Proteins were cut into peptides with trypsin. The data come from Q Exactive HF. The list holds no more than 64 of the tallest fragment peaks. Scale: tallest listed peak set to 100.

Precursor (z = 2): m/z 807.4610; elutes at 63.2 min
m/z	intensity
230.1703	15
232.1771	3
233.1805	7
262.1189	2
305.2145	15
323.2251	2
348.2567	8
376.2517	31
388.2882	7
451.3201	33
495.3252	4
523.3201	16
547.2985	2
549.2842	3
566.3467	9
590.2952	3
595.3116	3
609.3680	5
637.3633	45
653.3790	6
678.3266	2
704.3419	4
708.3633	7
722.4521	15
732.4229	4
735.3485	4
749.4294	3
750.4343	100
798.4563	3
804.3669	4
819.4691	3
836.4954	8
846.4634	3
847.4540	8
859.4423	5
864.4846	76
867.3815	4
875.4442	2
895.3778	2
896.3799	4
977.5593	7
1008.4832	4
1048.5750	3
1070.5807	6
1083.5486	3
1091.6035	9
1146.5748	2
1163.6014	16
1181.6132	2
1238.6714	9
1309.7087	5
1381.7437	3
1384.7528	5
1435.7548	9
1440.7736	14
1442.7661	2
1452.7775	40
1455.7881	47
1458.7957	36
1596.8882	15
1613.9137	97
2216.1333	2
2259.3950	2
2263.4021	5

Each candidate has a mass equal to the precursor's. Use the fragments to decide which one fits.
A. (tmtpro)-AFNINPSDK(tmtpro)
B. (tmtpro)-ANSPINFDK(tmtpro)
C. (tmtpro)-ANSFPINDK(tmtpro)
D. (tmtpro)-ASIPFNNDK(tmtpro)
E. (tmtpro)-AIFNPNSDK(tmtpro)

A, (tmtpro)-AFNINPSDK(tmtpro).

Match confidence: confident, 99%
Annotation: 262.1189 int. FN | 305.2145 cleaved tag | 348.2567 a1+ | 376.2517 b1+ | 451.3201 y1+ | 495.3252 a2+ | 523.3201 b2+ | 566.3467 y2+ | 609.3680 a3+ | 637.3633 b3+ | 653.3790 y3+ | 732.4229 y4-H2O+ | 798.4563 precursor-H2O++ | 836.4954 a5+ | 864.4846 b5+ | 977.5593 y6+ | 1048.5750 b7+ | 1091.6035 y7+ | 1146.5748 b8-NH3+ | 1163.6014 b8+ | 1238.6714 y8+ | 1613.9137 precursor+